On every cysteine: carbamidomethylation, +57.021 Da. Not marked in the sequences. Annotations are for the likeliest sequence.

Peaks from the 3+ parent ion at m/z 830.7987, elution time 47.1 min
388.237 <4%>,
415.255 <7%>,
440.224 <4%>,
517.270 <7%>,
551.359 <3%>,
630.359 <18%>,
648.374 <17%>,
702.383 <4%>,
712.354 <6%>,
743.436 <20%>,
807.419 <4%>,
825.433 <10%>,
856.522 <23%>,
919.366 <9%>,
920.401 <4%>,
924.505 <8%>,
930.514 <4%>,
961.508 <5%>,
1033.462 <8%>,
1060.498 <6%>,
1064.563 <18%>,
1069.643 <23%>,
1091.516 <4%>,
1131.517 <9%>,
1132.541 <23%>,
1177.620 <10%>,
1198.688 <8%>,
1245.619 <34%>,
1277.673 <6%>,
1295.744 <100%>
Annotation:
388.24  y3
517.27  y4
630.36  y5
743.44  y6
856.52  y7
1069.64  y10
1198.69  y11
1295.74  y12
648.37  y12++
712.35  b7
825.43  b8
924.51  b9
807.42  b8-H2O
1064.56  b11-H2O
Rank 1: IGPEVESLVASLPEGGVLLLENVR
Match confidence: 0.90
Mass error: +0.1 ppm | Matched intensity: 66% | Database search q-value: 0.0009 | Protein: Phosphoglycerate kinase 1, chloroplastic (PGK1, Q9LD57) | Protein's organism: Arabidopsis thaliana | Observed mass: 2489.374 Da | Order not shown by the fragments: I1-S7, A10-L12, G15-V17, N22-R24

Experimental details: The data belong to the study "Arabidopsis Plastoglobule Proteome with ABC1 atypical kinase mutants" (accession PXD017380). The sample analysed here came from Arabidopsis thaliana. Conditions of this sample: strain: Col-0; time: 2.5 weeks growth; medium: soil, 16 hour photoperiod. The protease used was trypsin. The spectra were recorded on Q Exactive.